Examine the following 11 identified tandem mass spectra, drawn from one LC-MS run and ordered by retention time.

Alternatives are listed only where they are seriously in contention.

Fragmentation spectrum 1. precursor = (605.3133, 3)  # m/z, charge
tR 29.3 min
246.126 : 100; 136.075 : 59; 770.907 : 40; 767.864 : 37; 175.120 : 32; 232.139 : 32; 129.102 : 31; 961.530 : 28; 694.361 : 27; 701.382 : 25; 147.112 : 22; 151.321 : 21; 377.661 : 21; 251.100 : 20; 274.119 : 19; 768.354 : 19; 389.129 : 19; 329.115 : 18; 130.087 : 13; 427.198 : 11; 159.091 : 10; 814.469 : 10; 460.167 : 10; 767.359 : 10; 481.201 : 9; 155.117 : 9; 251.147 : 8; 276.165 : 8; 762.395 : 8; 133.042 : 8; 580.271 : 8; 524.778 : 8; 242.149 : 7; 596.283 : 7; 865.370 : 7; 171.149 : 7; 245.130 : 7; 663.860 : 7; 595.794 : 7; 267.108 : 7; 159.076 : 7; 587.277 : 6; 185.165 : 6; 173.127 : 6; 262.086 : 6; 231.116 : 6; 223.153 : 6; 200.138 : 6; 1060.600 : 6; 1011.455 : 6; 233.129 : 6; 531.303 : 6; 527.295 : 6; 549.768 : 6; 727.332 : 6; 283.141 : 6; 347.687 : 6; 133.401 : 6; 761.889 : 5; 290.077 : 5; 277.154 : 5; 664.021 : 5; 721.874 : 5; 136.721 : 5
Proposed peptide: C(cam)IVDEHVFIGTGPNKK - 90%
Molecular formula: C80H128N22O24S; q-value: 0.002; Species: Psylliodes chrysocephalus; Precursor neutral mass: 1812.918 Da
Identified fragments:
y1-H2O+ 129.102
y1-NH3+ 130.087
a1+ 133.042
y1+ 147.112
a2+ 246.126
b2+ 274.119
b6++ 377.661
b7++ 427.198
VDEH internal 481.201
y12++ 663.860
y7+ 701.382
y14-H2O++ 761.889
y14-NH3++ 762.395
y14++ 770.907
y8+ 814.469
y9+ 961.530
y10+ 1060.600

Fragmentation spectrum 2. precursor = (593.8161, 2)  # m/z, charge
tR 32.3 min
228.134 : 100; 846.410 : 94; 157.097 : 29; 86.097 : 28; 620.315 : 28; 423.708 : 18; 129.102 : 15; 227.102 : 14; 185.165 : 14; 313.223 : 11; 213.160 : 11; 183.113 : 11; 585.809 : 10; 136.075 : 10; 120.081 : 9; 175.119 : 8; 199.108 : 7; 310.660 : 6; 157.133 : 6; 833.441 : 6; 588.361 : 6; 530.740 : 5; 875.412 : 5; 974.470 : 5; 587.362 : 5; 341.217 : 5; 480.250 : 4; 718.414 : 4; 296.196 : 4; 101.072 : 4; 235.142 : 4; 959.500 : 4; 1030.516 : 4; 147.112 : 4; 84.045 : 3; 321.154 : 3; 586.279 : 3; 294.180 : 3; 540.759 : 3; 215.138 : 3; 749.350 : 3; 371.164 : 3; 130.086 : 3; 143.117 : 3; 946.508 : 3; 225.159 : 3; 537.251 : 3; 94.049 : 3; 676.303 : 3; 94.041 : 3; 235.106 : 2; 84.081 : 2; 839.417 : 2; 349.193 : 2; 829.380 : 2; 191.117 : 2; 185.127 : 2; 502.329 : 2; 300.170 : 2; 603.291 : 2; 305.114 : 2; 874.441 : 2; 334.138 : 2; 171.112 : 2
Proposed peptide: GVALPEPYGQR - 99%
Molecular formula: C53H83N15O16; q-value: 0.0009; Species: Psylliodes chrysocephalus; Precursor neutral mass: 1185.618 Da
Identified fragments:
immonium E-H2O 84.045
immonium L/I 86.097
immonium Q 101.072
a2+ 129.102
immonium Y 136.075
VA-CO internal 143.117
b2+ 157.097
AL-CO internal 157.133
VA internal 171.112
y1+ 175.119
AL internal 185.127
PE-CO internal 199.108
PE internal 227.102
b3+ 228.134
y5++ 310.660
a4+ 313.223
b4+ 341.217
y7++ 423.708
y8++ 480.250
y5-NH3+ 603.291
y5+ 620.315
y6+ 749.350
y7-NH3+ 829.380
y7+ 846.410
y8+ 959.500

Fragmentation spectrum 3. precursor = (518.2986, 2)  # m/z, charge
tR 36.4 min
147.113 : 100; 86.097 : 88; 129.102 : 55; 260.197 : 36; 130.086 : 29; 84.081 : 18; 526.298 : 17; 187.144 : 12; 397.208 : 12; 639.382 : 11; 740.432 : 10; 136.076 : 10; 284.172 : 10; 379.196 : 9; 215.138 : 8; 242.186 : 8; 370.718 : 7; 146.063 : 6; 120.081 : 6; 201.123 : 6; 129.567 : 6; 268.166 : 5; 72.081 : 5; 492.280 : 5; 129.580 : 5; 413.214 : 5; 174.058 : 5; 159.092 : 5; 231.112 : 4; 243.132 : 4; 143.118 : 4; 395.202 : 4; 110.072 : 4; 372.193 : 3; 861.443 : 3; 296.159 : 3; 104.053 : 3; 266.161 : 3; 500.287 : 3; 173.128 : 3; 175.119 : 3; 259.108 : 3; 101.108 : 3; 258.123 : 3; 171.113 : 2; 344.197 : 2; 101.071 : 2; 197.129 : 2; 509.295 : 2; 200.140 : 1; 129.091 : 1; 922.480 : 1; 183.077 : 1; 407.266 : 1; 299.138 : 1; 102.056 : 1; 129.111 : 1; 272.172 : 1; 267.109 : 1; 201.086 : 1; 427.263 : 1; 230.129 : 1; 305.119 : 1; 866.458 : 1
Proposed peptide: (pyro)-QAITIIEHK - 90%
Molecular formula: C47H78N12O14; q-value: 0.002; Species: Psylliodes chrysocephalus; Precursor neutral mass: 1034.583 Da
Identified fragments:
immonium K-NH3 84.081
immonium L/I 86.097
immonium Q 101.071
immonium K 101.108
immonium E 102.056
immonium H 110.072
y1-H2O+ 129.102
y1-NH3+ 130.086
y1+ 147.113
b2+ 183.077
IT-CO internal 187.144
IT-H2O internal 197.129
IT internal 215.138
IE internal 243.132
y2-H2O+ 266.161
EH internal 267.109
a3+ 268.166
y2+ 284.172
b3+ 296.159
y6++ 370.718
b4-H2O+ 379.196
y3-H2O+ 395.202
b4+ 397.208
y3+ 413.214
y7++ 427.263
b5-H2O+ 492.280
precursor-H2O++ 509.295
y4+ 526.298
y5+ 639.382
y6+ 740.432

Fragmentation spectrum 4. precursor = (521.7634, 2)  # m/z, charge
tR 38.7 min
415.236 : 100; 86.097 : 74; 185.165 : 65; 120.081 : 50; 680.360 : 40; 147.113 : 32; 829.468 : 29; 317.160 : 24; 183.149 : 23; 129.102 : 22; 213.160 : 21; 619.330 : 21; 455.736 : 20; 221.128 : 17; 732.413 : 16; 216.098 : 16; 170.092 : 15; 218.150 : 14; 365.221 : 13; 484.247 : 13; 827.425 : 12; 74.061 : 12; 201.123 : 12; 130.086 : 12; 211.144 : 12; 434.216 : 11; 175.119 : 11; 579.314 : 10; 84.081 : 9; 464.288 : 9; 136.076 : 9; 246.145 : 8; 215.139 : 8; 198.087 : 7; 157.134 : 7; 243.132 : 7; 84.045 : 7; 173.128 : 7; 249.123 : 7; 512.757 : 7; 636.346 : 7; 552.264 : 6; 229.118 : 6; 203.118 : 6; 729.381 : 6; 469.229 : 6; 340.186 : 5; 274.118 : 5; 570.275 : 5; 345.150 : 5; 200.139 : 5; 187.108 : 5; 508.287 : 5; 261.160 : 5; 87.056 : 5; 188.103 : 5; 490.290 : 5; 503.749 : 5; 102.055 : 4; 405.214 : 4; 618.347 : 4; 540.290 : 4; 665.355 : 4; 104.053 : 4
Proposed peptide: GGTFTDVFAK - 99%
Molecular formula: C48H71N11O15; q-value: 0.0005; Species: Psylliodes chrysocephalus; Precursor neutral mass: 1041.512 Da
Identified fragments:
immonium T 74.061
immonium K-NH3 84.081
a2+ 87.056
immonium F 120.081
y1-H2O+ 129.102
y1-NH3+ 130.086
y1+ 147.113
a3+ 188.103
b3-H2O+ 198.087
y2-H2O+ 200.139
y2-NH3+ 201.123
b3+ 216.098
y2+ 218.150
y3+ 365.221
y7-H2O++ 405.214
y8-H2O++ 455.736
y4+ 464.288
y9-H2O++ 484.247
precursor-H2O++ 512.757
y5+ 579.314
y6+ 680.360
y7+ 827.425
Further peaks fit a co-eluting peptide: LVPLEETIK, 2+, precursor 521.31. Ions: b2+ 213.160, y4+ 490.290, y5+ 619.330, y6+ 732.413, y7+ 829.468

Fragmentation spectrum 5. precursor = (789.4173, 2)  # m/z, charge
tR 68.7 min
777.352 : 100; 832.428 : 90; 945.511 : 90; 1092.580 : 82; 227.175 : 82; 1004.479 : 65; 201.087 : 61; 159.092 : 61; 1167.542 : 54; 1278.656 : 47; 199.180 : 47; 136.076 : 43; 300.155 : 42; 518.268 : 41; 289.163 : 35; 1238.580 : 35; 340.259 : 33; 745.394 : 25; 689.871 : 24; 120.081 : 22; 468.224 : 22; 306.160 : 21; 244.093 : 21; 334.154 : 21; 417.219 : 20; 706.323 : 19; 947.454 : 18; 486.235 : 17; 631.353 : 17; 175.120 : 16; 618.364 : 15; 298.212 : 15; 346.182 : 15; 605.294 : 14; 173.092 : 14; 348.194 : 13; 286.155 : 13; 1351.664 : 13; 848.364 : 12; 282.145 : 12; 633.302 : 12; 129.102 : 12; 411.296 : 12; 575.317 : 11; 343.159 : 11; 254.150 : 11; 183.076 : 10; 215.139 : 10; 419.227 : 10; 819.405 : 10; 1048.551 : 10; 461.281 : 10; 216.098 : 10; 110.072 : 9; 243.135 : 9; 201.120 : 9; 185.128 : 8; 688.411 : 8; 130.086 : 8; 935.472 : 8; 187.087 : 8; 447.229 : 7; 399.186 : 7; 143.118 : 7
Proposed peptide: LLLAYGGIPFEDNR - 99%
Molecular formula: C73H112N18O21; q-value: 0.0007; Species: Psylliodes chrysocephalus; Precursor neutral mass: 1576.820 Da
Identified fragments:
immonium F 120.081
immonium Y 136.076
y1+ 175.120
a2+ 199.180
b2+ 227.175
y2+ 289.163
LLA internal 298.212
b3+ 340.259
LAY internal 348.194
b4+ 411.296
y6+ 777.352
y8+ 947.454
y9+ 1004.479
y10+ 1167.542
y11+ 1238.580
y12+ 1351.664

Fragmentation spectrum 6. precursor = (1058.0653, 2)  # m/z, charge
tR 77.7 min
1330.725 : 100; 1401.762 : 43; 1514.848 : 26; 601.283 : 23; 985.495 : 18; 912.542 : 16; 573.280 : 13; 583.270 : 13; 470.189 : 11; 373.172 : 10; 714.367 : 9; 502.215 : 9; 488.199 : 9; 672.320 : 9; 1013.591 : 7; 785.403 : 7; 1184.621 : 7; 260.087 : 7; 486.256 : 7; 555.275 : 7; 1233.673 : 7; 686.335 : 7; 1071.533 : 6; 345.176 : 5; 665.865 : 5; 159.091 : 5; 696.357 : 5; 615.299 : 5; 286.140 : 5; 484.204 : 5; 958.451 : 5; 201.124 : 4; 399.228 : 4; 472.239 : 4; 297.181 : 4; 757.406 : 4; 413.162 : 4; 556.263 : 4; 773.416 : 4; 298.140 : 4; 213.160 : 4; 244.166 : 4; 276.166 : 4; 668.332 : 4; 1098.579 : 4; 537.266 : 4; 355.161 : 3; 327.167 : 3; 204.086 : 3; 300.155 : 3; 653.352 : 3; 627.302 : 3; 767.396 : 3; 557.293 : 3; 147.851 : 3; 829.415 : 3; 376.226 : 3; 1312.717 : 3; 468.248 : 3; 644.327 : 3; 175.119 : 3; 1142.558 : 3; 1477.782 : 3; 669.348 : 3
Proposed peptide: EVSDGIIAPGYTPEALELLK - 90%
Molecular formula: C96H155N21O32; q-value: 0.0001; Species: Psylliodes chrysocephalus; Precursor neutral mass: 2114.116 Da
Identified fragments:
a2+ 201.124
SDG internal 260.087
DGI internal 286.140
b3-H2O+ 298.140
SDGI internal 373.172
b5-H2O+ 470.189
b5+ 488.199
b6-H2O+ 583.270
b6+ 601.283
PEALEL internal 653.352
y12++ 665.865
b7-H2O+ 696.357
b7+ 714.367
a8+ 757.406
b8-H2O+ 767.396
b8+ 785.403
y8+ 912.542
y9+ 1013.591
y11+ 1233.673
y12-H2O+ 1312.717
y12+ 1330.725
y13+ 1401.762
y14+ 1514.848

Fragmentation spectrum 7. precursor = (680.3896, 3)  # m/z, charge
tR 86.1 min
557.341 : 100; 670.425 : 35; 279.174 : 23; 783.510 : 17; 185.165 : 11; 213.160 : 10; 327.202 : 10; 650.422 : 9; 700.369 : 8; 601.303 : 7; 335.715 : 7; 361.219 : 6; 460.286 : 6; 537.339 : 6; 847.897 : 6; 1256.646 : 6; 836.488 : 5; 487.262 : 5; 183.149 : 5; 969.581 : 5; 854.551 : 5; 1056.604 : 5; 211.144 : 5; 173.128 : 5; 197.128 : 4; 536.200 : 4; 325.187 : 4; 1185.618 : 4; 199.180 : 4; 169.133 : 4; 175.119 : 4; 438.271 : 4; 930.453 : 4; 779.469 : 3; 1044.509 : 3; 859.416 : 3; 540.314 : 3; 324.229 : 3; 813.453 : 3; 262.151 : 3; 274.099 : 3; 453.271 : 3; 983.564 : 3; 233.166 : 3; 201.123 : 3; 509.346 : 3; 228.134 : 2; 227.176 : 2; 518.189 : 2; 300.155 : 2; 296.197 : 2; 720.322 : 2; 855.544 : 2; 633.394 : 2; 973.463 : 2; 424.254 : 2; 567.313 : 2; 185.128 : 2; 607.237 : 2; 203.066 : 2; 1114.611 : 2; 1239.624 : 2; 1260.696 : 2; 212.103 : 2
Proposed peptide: VLNPIIEGFSDAILPVVSR - 99%
Molecular formula: C94H155N23O27; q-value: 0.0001; Species: Psylliodes chrysocephalus; Precursor neutral mass: 2038.147 Da
Identified fragments:
PV-CO internal 169.133
y1+ 175.119
PI-CO internal 183.149
AI internal 185.128
a2+ 185.165
PV internal 197.128
II-CO internal 199.180
SD internal 203.066
PI internal 211.144
NP internal 212.103
b2+ 213.160
II internal 227.176
LN internal 228.134
y2+ 262.151
y5++ 279.174
PVV internal 296.197
IEG internal 300.155
PII internal 324.229
LNP internal 325.187
b3+ 327.202
y6++ 335.715
y3+ 361.219
b4+ 424.254
LNPI internal 438.271
PIIE internal 453.271
y4+ 460.286
a5+ 509.346
b5+ 537.339
y5-NH3+ 540.314
y5+ 557.341
b6-NH3+ 633.394
b6+ 650.422
y6+ 670.425
b7+ 779.469
y7+ 783.510
b8+ 836.488
y8+ 854.551
y9+ 969.581
b9+ 983.564
y10+ 1056.604
b11+ 1185.618
b12-NH3+ 1239.624
b12+ 1256.646
y12+ 1260.696

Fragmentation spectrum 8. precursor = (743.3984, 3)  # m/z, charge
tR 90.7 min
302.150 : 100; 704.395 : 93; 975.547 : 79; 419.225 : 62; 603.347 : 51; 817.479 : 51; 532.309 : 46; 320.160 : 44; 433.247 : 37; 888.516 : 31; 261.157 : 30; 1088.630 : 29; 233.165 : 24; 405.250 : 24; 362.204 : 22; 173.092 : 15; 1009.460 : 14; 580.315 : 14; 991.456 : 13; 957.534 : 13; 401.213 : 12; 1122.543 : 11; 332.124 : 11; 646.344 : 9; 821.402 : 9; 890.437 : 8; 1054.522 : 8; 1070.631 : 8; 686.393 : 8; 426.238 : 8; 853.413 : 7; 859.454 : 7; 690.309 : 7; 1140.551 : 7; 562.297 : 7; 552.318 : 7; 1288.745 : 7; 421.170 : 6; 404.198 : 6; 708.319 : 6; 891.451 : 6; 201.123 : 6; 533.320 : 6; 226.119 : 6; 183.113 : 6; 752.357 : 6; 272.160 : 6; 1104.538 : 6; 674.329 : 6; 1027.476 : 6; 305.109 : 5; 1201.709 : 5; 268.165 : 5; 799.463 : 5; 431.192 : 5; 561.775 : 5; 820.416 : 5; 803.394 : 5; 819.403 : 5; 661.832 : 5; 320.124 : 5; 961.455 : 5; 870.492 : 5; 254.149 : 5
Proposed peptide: ATFIFGDTSSLLSALTALGTNK - 99%
Molecular formula: C100H162N24O33; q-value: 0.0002; Species: Psylliodes chrysocephalus; Precursor neutral mass: 2227.173 Da
Identified fragments:
b2+ 173.092
SL-H2O internal 183.113
SL internal 201.123
LSA-H2O internal 254.149
y2+ 261.157
LSA internal 272.160
b3-H2O+ 302.150
FGD internal 320.124
b3+ 320.160
y3+ 362.204
y4-H2O+ 401.213
a4+ 405.250
y4+ 419.225
FGDT internal 421.170
b4+ 433.247
y5+ 532.309
a5+ 552.318
b5-H2O+ 562.297
b5+ 580.315
y6+ 603.347
y7+ 704.395
b7+ 752.357
y8-H2O+ 799.463
y8+ 817.479
b8+ 853.413
y9+ 888.516
y10-H2O+ 957.534
y10+ 975.547
b10-H2O+ 1009.460
b10+ 1027.476
y11-H2O+ 1070.631
y11+ 1088.630
b11-H2O+ 1122.543
b11+ 1140.551
y12+ 1201.709
y13+ 1288.745

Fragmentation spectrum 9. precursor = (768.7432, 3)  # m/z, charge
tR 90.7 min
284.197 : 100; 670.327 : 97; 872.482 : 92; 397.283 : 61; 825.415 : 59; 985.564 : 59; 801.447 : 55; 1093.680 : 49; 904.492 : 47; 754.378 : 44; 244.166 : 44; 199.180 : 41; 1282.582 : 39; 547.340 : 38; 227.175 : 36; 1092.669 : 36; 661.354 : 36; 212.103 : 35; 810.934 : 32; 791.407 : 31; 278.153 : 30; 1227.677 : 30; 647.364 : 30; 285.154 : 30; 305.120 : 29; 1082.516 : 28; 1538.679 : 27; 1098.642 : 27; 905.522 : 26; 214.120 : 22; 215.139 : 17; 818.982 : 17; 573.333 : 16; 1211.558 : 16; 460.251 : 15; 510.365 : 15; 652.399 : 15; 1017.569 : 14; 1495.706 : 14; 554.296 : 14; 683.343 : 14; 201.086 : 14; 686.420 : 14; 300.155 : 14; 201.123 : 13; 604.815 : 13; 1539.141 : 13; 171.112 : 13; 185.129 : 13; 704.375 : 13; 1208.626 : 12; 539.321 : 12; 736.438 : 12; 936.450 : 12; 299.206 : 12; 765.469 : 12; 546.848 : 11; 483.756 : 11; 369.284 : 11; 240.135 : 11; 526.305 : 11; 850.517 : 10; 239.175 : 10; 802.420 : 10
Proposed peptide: GIILIGEIGGVAEEQAAEYLMK - 99%
Molecular formula: C103H170N24O33S; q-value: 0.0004; Species: Psylliodes chrysocephalus; Precursor neutral mass: 2303.208 Da
Identified fragments:
b2+ 171.112
GGV internal 214.120
y2+ 278.153
b3+ 284.197
GGVA internal 285.154
IGE internal 300.155
a4+ 369.284
b4+ 397.283
b5+ 510.365
y4+ 554.296
y5+ 683.343
y6+ 754.378
y7+ 825.415
y8-NH3+ 936.450
y9+ 1082.516
y10+ 1211.558
y11+ 1282.582
y14+ 1495.706

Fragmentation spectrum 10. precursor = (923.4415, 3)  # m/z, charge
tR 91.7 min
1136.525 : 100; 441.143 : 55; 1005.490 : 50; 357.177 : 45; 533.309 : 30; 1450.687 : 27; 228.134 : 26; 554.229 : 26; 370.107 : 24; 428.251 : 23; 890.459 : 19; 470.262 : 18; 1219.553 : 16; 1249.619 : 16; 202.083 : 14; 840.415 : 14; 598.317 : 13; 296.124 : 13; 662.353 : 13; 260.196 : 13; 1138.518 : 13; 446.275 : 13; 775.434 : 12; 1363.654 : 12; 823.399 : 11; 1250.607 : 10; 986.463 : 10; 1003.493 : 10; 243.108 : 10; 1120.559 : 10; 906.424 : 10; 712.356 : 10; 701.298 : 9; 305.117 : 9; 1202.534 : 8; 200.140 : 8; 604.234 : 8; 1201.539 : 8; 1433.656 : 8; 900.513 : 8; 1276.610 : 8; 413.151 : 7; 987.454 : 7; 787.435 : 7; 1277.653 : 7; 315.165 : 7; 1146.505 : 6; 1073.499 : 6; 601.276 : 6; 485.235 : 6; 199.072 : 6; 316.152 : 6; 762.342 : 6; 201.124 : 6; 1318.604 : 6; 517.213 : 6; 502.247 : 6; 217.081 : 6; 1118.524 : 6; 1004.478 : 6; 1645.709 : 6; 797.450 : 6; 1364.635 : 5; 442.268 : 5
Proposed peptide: LNEIQNQYSEVSNIMDDLESWLK - 99%
Molecular formula: C120H186N30O43S; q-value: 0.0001; Species: Psylliodes chrysocephalus; Precursor neutral mass: 2767.303 Da
Identified fragments:
SE-H2O internal 199.072
a2+ 200.140
SN internal 202.083
SE internal 217.081
b2+ 228.134
QN internal 243.108
y2+ 260.196
SNI internal 315.165
SEV internal 316.152
b3+ 357.177
a4+ 442.268
y3+ 446.275
b4+ 470.262
NEIQ internal 485.235
y4+ 533.309
b5+ 598.317
y5+ 662.353
b6+ 712.356
y6+ 775.434
b7-NH3+ 823.399
b7+ 840.415
y7+ 890.459
b8-NH3+ 986.463
b8+ 1003.493
y8+ 1005.490
b9-NH3+ 1073.499
y9-H2O+ 1118.524
y9+ 1136.525
b10-H2O+ 1201.539
b10-NH3+ 1202.534
b10+ 1219.553
y10+ 1249.619
b11+ 1318.604
y11+ 1363.654
y12-NH3+ 1433.656
y12+ 1450.687

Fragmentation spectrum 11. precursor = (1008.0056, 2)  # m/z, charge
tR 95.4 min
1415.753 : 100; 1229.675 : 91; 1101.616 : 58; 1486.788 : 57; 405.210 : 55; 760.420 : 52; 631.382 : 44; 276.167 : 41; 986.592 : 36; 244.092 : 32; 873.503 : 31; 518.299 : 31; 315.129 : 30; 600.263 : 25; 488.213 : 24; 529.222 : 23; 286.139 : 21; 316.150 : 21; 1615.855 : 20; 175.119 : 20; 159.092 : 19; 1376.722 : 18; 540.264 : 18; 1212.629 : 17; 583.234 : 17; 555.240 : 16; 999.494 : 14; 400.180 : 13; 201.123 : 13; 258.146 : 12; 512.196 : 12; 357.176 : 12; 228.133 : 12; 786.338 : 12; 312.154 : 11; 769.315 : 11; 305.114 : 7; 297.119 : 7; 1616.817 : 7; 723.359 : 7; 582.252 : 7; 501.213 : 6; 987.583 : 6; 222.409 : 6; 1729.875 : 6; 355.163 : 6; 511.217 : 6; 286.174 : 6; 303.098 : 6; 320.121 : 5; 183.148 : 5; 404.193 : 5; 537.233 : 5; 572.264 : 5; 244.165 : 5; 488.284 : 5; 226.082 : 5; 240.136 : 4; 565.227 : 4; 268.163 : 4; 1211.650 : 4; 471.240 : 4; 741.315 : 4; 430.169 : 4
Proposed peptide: DGLNEAWQDLLELIETR - 99%
Molecular formula: C88H139N23O31; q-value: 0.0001; Species: Psylliodes chrysocephalus; Precursor neutral mass: 2013.997 Da
Identified fragments:
immonium W 159.092
y1+ 175.119
NE-H2O internal 226.082
LN internal 228.133
NE internal 244.092
a3+ 258.146
y2+ 276.167
b3+ 286.139
NEA-H2O internal 297.119
NEA internal 315.129
LNE internal 357.176
b4+ 400.180
y3+ 405.210
WQD internal 430.169
NEAW internal 501.213
b5-H2O+ 511.217
b5-NH3+ 512.196
y4+ 518.299
b5+ 529.222
a6+ 572.264
b6-H2O+ 582.252
b6-NH3+ 583.234
b6+ 600.263
y5+ 631.382
y6+ 760.420
b7-NH3+ 769.315
b7+ 786.338
y7+ 873.503
y8+ 986.592
precursor-NH3++ 999.494
y9+ 1101.616
y10+ 1229.675
y11+ 1415.753
y12+ 1486.788
y14+ 1729.875

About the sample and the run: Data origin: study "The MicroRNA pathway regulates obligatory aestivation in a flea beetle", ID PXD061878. The sample originates from Psylliodes chrysocephalus. Sample conditions: material: whole body, adult females (pool of 4). The proteins were cleaved with trypsin. The spectra come from Q Exactive, and fragmentation was by HCD.